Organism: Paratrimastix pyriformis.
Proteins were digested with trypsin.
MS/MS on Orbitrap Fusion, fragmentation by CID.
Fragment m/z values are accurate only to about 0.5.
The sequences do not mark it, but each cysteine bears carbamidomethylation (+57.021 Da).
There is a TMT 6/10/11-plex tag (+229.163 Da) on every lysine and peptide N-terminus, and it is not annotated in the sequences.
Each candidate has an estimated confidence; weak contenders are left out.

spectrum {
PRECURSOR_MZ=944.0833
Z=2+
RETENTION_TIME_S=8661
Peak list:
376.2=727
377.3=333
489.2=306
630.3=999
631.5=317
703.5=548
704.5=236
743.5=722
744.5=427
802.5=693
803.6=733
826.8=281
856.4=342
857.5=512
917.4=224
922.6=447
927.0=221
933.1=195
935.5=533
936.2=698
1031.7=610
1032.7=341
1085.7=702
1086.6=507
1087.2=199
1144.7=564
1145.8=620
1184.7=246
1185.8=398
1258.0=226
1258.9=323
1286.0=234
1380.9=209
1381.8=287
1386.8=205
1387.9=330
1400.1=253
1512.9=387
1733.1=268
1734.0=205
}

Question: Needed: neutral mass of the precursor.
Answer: Taking the proton mass 1.00728 off the m/z and then multiplying by 2 gives 1886.152 Da.

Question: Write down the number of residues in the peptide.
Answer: 13 residues in total.

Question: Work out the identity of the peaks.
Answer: 376.2: y(1)+ | 489.2: y(2)+ | 703.5: y(4)+ | 802.5: y(5)+ | 917.4: y(6)+ | 1031.7: y(7)+ | 1144.7: y(8)+ | 1258.0: y(9)+ | 1386.8: y(10)+ | 630.3: b(4)+ | 743.5: b(5)+ | 856.4: b(6)+ | 1085.7: b(8)+ | 1184.7: b(9)+ | 1380.9: b(11)-H2O+ | 1381.8: b(11)-NH3+ | 935.5: parent-H2O++ | 631.5: b(4)+ iso1 | 704.5: y(4)+ iso1 | 744.5: b(5)+ iso1 | 1032.7: y(7)+ iso1 | 1086.6: b(8)+ iso1

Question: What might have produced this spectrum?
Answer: GTIEILNDVTLIK - 0.99

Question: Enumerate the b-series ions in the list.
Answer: b4, b5, b6, b8 and b9.

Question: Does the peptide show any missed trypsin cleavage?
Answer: Count: 0.

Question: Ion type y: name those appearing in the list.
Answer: y1, y2, y4, y5, y6, y7, y8, y9 and y10.

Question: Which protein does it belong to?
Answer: 60S acidic ribosomal protein P0 (PAPYR_723, A0ABQ8UW67), residues 153 to 165.